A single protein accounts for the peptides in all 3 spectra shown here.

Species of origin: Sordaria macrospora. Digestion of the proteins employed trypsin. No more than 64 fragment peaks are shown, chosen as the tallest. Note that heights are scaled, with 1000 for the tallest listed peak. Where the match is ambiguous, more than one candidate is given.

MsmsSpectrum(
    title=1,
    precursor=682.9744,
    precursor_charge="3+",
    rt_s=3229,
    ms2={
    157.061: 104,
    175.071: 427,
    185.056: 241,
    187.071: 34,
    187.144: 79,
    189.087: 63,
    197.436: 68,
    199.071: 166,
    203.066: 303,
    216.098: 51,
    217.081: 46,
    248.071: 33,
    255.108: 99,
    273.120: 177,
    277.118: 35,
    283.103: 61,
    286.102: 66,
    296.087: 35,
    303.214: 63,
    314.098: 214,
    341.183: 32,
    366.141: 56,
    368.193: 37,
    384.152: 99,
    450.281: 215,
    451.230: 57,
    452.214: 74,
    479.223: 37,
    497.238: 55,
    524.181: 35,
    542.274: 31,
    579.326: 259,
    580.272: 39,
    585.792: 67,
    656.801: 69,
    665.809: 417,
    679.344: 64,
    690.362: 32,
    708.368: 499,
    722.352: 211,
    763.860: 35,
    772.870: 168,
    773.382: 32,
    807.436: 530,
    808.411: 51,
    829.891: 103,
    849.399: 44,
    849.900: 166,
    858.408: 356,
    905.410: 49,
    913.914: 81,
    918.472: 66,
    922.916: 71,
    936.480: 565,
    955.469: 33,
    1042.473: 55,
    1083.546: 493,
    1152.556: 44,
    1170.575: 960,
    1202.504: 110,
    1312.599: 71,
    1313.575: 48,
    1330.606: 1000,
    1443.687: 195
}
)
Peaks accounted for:
- y2 +RK, 303.214
- y3 +F, 450.281
- y4 +E, 579.326
- y5 +E, 708.368
- y6 +V, 807.436
- y7 +E, 936.480
- y8 +F, 1083.546
- y8²⁺, 542.274
- y9 +S, 1170.575
- y9²⁺, 585.792
- y10 +C[Carbamidomethyl], 1330.606
- y10²⁺, 665.809
- y11 +L, 1443.687
- y11²⁺, 722.352
- y12²⁺ +T, 772.870
- y13²⁺ +N, 829.891
- y14²⁺ +G, 858.408
- y15²⁺ +E, 922.916
- b2 +DS, 203.066
- y5-H2O, 690.362
- y7-H2O, 918.472
- y9-H2O, 1152.556
- y10-H2O, 1312.599
- y10-NH3, 1313.575
- y10-H2O²⁺, 656.801
- y12-H2O²⁺, 763.860
- y14-H2O²⁺, 849.399
- y14-NH3²⁺, 849.900
- y15-H2O²⁺, 913.914
- b2-H2O, 185.056
- b3-H2O, 314.098
- a2, 175.071
- int EG, 187.071
- int SE-CO, 189.087
- int SE-H2O, 199.071
- int NT, 216.098
- int SE, 217.081
- int C[Carbamidomethyl]S, 248.071
- int GNT-H2O, 255.108
- int GNT, 273.120
- int FE, 277.118
- int C[Carbamidomethyl]SFE, 524.181
Proposed peptide: DSEGNTLC[Carbamidomethyl]SFEVEEFRK
P(correct): 0.99

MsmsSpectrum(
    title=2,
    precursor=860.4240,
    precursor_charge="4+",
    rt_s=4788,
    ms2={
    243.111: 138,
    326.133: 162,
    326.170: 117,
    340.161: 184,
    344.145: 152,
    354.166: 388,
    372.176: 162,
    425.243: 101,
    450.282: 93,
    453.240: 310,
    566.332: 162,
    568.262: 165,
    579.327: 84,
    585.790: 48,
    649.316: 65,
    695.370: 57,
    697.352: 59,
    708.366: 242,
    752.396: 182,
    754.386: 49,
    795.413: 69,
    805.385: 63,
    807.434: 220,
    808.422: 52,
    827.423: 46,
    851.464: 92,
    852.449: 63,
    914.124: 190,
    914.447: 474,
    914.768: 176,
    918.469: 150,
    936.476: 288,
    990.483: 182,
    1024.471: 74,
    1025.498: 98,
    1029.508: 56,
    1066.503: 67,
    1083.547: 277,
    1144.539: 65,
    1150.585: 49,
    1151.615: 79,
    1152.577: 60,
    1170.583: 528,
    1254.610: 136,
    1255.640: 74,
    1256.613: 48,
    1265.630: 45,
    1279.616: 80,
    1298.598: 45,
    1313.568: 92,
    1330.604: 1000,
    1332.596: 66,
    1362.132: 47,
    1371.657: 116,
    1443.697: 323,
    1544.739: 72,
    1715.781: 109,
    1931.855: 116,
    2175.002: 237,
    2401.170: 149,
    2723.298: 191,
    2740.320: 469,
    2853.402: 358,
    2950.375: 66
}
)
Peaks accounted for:
- y3 +FRK, 450.282
- y4 +E, 579.327
- y5 +E, 708.366
- y6 +V, 807.434
- y7 +E, 936.476
- y8 +F, 1083.547
- y9 +S, 1170.583
- y9²⁺, 585.790
- y10 +C[Carbamidomethyl], 1330.604
- y11 +L, 1443.697
- y12 +T, 1544.739
- y18, 2175.002
- y19²⁺ +I, 1144.539
- y20 +L, 2401.170
- y23 +PNQ, 2740.320
- y24 +L, 2853.402
- b3 +EIE, 372.176
- y7-H2O, 918.469
- y9-H2O, 1152.577
- y10-NH3, 1313.568
- y21-NH3²⁺, 1256.613
- y23-NH3, 2723.298
- b3-H2O, 354.166
- b5-H2O, 568.262
- int EVD-H2O, 326.133
- int DLP, 326.170
- int PNQ, 340.161
- int EVD, 344.145
- int PNQLI, 566.332
Proposed peptide: EIEVDLPNQLIKDSEGNTLC[Carbamidomethyl]SFEVEEFRK
P(correct): 0.99

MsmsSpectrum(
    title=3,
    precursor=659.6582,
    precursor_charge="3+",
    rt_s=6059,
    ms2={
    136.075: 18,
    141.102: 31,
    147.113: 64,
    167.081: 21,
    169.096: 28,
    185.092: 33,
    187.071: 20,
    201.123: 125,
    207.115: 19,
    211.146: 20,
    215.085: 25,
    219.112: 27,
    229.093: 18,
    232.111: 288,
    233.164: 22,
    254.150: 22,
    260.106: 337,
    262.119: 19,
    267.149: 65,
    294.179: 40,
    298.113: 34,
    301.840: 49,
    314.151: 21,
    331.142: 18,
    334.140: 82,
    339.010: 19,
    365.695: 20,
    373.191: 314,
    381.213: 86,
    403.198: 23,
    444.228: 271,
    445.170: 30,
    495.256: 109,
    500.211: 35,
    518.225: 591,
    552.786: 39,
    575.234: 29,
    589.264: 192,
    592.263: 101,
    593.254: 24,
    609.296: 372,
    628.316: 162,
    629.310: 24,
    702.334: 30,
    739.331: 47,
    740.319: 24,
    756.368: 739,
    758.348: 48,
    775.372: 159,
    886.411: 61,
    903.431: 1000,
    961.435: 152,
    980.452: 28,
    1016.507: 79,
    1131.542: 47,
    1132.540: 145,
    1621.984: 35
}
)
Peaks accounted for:
- y1 +K, 147.113
- y2 +F, 294.179
- y3 +S, 381.213
- y4 +N, 495.256
- y5 +N, 609.296
- y6 +F, 756.368
- y7 +F, 903.431
- y8 +I, 1016.507
- y9 +D, 1131.542
- b2 +C[Carbamidomethyl]V, 260.106
- b3 +I, 373.191
- b4 +A, 444.228
- b6 +PS, 628.316
- b7 +F, 775.372
- b9 +AD, 961.435
- y5-NH3, 592.263
- y6-NH3, 739.331
- y7-NH3, 886.411
- a2, 232.111
- int AP-CO, 141.102
- int PS-H2O, 167.081
- int AP, 169.096
- int PS, 185.092
- int AD, 187.071
- int FA, 219.112
- int NN, 229.093
- int FN, 262.119
- int FAD, 334.140
- int APSF, 403.198
- int PSFAD, 518.225
Proposed peptide: C[Carbamidomethyl]VIAPSFADIFFNNSFK
P(correct): 0.99

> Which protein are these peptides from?
3-isopropylmalate dehydratase (SMACR_01760, A0A8S8ZY95).

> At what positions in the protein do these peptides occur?
CVIAPSFADIFFNNSFK (643-659), EIEVDLPNQLIKDSEGNTLCSFEVEEFRK (685-713), DSEGNTLCSFEVEEFRK (697-713).

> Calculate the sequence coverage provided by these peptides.
Sequence coverage: 46/784 residues, 6%.